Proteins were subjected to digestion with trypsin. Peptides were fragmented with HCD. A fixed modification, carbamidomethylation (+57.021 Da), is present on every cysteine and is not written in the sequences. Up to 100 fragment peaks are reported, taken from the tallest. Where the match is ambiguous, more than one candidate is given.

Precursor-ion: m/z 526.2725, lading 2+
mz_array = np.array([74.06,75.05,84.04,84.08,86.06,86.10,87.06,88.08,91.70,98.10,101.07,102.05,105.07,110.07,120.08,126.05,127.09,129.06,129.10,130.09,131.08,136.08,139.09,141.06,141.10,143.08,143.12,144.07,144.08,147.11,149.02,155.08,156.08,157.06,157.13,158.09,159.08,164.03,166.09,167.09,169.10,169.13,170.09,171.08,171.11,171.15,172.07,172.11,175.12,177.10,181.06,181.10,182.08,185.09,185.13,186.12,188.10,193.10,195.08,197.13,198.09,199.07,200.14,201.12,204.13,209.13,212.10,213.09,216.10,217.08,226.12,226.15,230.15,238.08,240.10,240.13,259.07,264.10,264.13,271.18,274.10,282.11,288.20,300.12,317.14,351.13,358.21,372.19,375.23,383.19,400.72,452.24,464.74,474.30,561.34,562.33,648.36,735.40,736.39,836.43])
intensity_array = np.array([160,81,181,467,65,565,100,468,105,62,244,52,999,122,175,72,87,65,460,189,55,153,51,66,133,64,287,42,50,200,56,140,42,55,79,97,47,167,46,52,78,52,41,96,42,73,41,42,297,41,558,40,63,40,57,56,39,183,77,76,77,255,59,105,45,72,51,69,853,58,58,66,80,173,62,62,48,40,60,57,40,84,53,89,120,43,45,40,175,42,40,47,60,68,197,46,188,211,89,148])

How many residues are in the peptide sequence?
Residues: 10.

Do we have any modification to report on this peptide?
No reportable modification.

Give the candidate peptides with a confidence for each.
SQTSSSVSLR (99%)

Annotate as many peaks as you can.
- 175.12: y1+
- 288.20: y2+
- 375.23: y3+
- 474.30: y4+
- 561.34: y5+
- 648.36: y6+
- 735.40: y7+
- 216.10: b2+
- 317.14: b3+
- 158.09: y1-NH3+
- 271.18: y2-NH3+
- 358.21: y3-NH3+
- 198.09: b2-H2O+
- 199.07: b2-NH3+
- 300.12: b3-NH3+
- 188.10: a2+
- 74.06: imm T
- 84.04: imm Q-NH3
- 86.10: imm L/I
- 101.07: imm Q

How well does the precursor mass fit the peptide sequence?
The theoretical value, m/z 526.2726, yields a relative error of -0.1 ppm.

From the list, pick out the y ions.
y1, y2, y3, y4, y5, y6 and y7.

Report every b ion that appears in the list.
b2 and b3.

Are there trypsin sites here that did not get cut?
The peptide contains none.